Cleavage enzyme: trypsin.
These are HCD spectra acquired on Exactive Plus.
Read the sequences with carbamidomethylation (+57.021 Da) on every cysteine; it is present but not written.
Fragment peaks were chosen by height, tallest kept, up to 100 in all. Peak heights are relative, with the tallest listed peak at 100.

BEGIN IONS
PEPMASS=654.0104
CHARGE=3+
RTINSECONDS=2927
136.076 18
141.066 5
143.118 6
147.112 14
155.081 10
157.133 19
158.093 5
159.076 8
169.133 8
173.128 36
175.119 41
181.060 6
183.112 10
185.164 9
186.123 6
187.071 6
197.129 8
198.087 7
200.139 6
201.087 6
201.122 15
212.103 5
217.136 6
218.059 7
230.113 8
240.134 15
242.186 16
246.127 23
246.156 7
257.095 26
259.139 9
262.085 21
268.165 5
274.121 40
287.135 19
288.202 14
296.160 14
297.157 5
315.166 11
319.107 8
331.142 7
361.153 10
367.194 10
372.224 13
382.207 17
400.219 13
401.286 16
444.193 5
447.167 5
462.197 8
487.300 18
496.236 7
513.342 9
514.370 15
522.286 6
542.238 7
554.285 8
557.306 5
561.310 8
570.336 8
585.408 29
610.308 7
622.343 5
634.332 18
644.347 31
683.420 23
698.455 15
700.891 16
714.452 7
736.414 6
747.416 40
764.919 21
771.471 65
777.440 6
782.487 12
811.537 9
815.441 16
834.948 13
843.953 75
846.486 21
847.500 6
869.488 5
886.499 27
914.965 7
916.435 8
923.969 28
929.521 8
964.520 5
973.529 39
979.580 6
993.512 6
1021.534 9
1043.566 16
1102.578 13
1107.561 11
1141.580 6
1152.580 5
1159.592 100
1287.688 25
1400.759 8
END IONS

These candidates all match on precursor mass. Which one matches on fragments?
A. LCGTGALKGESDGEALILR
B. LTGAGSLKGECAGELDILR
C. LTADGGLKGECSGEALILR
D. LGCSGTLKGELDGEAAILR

Option A.

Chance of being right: 0.99
Ion assignments:
141.066  internal-GT-H2O
158.093  y(1)-NH3
159.076  internal-GT
175.119  y(1)
186.123  internal-KG
187.071  internal-GE
201.087  internal-EA
212.103  internal-TGA-H2O
218.059  internal-CG
230.113  internal-TGA
242.186  internal-LK
246.127  a(2)
274.121  b(2)
287.135  internal-GTGA
288.202  y(2)
297.157  internal-KGE-H2O
315.166  internal-KGE
319.107  internal-CGT
331.142  b(3)
401.286  y(3)
514.370  y(4)
542.238  b(6)-H2O
585.408  y(5)
644.347  y(12)++
700.891  y(13)++
714.452  y(6)
736.414  y(14)++
764.919  y(15)++
771.471  y(7)
815.441  y(16)++
834.948  y(17)-H2O++
843.953  y(17)++
886.499  y(8)
914.965  y(18)-H2O++
923.969  y(18)++
973.529  y(9)
1102.578  y(10)
1141.580  y(11)-H2O
1159.592  y(11)
1287.688  y(12)